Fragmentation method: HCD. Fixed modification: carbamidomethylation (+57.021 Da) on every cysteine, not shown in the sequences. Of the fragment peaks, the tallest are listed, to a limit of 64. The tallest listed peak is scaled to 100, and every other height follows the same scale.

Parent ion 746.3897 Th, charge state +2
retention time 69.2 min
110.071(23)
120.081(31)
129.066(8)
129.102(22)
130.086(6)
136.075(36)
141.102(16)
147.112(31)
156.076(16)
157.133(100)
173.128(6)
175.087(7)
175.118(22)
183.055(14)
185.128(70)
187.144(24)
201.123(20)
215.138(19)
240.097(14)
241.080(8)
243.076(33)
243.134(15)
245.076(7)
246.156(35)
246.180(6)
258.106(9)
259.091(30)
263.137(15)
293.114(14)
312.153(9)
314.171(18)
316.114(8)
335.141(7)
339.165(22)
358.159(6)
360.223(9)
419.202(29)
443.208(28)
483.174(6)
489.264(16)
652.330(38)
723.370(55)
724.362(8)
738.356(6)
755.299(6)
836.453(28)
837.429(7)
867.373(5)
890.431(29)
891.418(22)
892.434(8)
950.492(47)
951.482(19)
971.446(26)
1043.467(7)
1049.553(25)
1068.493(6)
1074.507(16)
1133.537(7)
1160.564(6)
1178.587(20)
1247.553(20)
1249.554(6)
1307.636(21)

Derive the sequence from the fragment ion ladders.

The precursor's neutral mass is 1490.765 Da, given m/z 746.3897 and charge 2+.

We read the y series from the C-terminus, starting from water plus a proton (19.018):
y1 147.112: +128.094 = K
y2 246.180: +99.068 = V
y3 360.223: +114.043 = N
y4 489.264: +129.041 = E
y5 652.330: +163.066 = Y
y6 723.370: +71.040 = A
y7 836.453: +113.083 = L/I
y8 950.492: +114.039 = N
y9 1049.553: +99.061 = V
y10 1178.587: +129.034 = E
y11 1307.636: +129.049 = E
The whole peptide (MH+) lies 184.14 above the last y ion, matching a gap that may be A + L/I (this step gives no order)

b ladder, read from the N-terminal end, beginning with a proton (1.007):
b2 185.128: +184.121 = a gap that may be A + L/I (this step gives no order)
b3 314.171: +129.043 = E
b4 443.208: +129.037 = E

These singly charged ions give only part of the sequence: {184.121}EEVNLAYENVK. Read L as L or I.

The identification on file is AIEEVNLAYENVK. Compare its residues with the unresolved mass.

Gap 184.121 -> AI (184.121)
Its calculated mass is 1490.762 Da, and the precursor gives 1490.765.

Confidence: 0.99
Identified fragments:
129.102,y1-H2O
130.086,y1-NH3
136.075,immonium Y
147.112,y1
157.133,a2
185.128,b2
215.138,internal-IE-CO
241.080,internal-EE-H2O
243.134,internal-IE
246.180,y2
259.091,internal-EE
293.114,internal-YE
314.171,b3
358.159,internal-EEV
360.223,y3
443.208,b4
489.264,y4
652.330,y5
723.370,y6
836.453,y7
950.492,y8
1049.553,y9
1178.587,y10
1307.636,y11